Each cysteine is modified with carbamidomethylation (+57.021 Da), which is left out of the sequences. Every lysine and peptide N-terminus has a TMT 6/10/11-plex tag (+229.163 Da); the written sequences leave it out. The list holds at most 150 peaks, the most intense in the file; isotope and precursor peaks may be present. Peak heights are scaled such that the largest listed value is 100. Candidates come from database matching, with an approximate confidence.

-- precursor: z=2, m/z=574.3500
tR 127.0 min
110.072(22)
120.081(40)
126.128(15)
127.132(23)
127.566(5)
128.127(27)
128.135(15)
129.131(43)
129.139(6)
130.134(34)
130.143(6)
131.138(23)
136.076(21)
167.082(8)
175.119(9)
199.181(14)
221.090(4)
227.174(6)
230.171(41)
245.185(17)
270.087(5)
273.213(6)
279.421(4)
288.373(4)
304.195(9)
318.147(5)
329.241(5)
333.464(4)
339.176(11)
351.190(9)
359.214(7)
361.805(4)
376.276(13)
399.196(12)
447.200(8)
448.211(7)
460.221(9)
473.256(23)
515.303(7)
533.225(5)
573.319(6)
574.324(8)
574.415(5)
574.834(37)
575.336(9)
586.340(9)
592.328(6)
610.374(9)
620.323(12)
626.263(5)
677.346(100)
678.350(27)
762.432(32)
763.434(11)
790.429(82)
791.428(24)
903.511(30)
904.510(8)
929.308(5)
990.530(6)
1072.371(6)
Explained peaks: 120.08 immonium F; 126.13 tag reporter; 127.13 tag reporter; 128.13 tag reporter; 128.14 tag reporter; 129.13 tag reporter; 129.14 tag reporter; 130.13 tag reporter; 130.14 tag reporter; 131.14 tag reporter; 227.17 y2-H2O; 230.17 intact tag; 245.19 y2; 359.21 b1; 473.26 b2; 592.33 a3; 620.32 b3; 677.35 b4; 678.35 b4 isotope; 762.43 a5; 763.43 a5 isotope; 790.43 b5; 791.43 b5 isotope; 903.51 b6; 904.51 b6 isotope
Proposed peptide: ENFGILLL - secure
Modifications: only the fixed ones; Formula: C52[13C]4H91N10[15N]O14; Monoisotopic mass: 1146.6852 Da; Error: +0.3 ppm; Explained intensity: 68%; Residues the ladder does not order: none

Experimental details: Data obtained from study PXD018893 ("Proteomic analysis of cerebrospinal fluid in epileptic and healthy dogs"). Sample origin: Canis lupus familiaris. Cerebrospinal fluid proteomes of healthy dogs, dogs with idiopathic epilepsy with or without antiepileptic medication, and dogs with seizures due to structural brain abnormalities were compared. Individual samples were TMT-labelled and multiplexed with a pooled internal standard. Sample conditions: material: cerebrospinal fluid. The digestion used trypsin. Spectra were acquired on Q Exactive Plus.